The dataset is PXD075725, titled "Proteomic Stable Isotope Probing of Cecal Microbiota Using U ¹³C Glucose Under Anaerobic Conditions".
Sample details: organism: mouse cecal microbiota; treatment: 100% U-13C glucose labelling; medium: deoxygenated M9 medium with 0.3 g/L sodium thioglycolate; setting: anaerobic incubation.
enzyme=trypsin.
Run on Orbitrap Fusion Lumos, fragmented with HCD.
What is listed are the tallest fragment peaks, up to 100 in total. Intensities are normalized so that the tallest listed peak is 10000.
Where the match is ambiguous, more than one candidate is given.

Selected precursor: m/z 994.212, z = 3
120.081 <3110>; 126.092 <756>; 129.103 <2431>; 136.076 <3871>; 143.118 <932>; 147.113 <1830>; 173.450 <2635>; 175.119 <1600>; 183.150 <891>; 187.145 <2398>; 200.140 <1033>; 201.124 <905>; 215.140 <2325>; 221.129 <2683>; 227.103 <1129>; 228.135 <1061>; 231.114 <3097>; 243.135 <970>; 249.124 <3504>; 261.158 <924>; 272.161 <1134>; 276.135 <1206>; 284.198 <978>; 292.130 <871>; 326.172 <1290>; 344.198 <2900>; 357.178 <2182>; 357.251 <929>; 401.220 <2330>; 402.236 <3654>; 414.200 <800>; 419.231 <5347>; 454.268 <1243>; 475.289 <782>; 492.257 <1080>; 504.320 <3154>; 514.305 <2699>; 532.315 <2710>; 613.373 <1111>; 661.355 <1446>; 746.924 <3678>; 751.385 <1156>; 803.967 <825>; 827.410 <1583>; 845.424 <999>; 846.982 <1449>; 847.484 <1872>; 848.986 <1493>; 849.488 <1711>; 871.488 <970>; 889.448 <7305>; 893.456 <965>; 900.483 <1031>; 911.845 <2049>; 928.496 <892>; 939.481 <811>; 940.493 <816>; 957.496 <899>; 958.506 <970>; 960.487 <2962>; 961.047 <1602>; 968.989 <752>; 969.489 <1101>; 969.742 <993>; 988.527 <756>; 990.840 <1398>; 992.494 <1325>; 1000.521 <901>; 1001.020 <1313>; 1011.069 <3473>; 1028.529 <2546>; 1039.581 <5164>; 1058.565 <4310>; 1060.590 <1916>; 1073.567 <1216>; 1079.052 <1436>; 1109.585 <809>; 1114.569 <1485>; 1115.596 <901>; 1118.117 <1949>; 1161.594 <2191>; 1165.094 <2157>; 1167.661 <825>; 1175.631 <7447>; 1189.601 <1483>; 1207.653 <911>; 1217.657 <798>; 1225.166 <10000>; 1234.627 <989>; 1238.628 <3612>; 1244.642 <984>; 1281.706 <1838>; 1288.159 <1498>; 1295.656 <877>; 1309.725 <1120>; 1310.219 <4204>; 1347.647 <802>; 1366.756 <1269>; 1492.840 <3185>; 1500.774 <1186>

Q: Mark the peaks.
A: 147.113 -> y1, 402.236 -> y4, 661.355 -> y7, 871.488 -> y9, 1039.581 -> y11, 1492.840 -> y15, 746.924 -> y15^2, 846.982 -> y17^2, 1011.069 -> y20^2, 1118.117 -> y22^2, 1175.631 -> y23^2, 1225.166 -> y24^2, 1281.706 -> y25^2, 1310.219 -> y26^2, 1366.756 -> y27^2, 249.124 -> b2, 419.231 -> b4, 532.315 -> b5, 129.103 -> y1-H2O, 228.135 -> y5-H2O^2, 231.114 -> b2-H2O, 344.198 -> b3-H2O, 401.220 -> b4-H2O, 514.305 -> b5-H2O, 613.373 -> b6-H2O, 221.129 -> a2, 504.320 -> a5, 187.145 -> TI-CO internal, 201.124 -> VT internal, 215.140 -> TI internal, 227.103 -> PE internal, 272.161 -> TIG internal, 284.198 -> IGI internal, 326.172 -> PEV internal, 357.178 -> TSAP internal, 454.268 -> PEVK internal, 120.081 -> immonium F, 847.484 -> y17^2 M+1

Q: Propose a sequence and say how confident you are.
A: FTIGIVDDVTNLSLPEVKPAPITSAPGTK
ID confidence: secure

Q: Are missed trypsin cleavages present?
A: No missed sites.

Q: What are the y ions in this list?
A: y1, y4, y7, y9, y11, y15, y17, y20, y22, y23, y24, y25, y26 and y27.

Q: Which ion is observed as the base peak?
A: That's y24^2 at m/z 1225.166, in other words the last 24 residues (VDDVTNLSLPEVKPAPITSAPGTK), charge 2+.